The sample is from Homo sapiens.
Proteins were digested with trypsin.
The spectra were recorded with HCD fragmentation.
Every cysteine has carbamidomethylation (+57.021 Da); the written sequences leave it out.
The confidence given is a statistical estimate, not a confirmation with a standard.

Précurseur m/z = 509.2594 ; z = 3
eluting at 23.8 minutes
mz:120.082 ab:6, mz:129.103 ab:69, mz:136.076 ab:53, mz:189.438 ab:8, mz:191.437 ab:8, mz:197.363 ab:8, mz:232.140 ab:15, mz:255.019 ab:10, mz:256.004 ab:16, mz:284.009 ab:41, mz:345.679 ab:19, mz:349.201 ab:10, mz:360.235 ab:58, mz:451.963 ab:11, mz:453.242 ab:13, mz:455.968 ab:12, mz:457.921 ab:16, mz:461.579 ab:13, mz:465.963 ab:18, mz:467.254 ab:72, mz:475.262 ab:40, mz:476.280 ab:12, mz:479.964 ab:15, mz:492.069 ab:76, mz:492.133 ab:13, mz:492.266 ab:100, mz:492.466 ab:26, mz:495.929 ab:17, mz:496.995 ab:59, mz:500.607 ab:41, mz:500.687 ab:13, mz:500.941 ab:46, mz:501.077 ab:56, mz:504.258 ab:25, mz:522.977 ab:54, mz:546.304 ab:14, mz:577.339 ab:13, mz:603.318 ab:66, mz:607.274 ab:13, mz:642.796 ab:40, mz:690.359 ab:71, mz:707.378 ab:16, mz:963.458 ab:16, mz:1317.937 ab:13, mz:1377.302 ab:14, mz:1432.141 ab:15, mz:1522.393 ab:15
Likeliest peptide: KLAYSGSESGADGRK (confidence 99%)
Chemical formula: C63H104N20O24; Theoretical neutral mass: 1524.7532 Da; Precursor error: +2.1 ppm; Explained intensity: 36%; Bonds covered: 10 of 14; Taxon: Homo sapiens
Identified fragments: 129.103: y1-H2O | 136.076: immonium Y | 345.679: y7++ | 360.235: y3 | 475.262: y4 | 476.280: b4 | 546.304: y5 | 603.318: y6 | 607.274: y12++ | 642.796: y13++ | 690.359: y7 | 707.378: b7 | 963.458: y10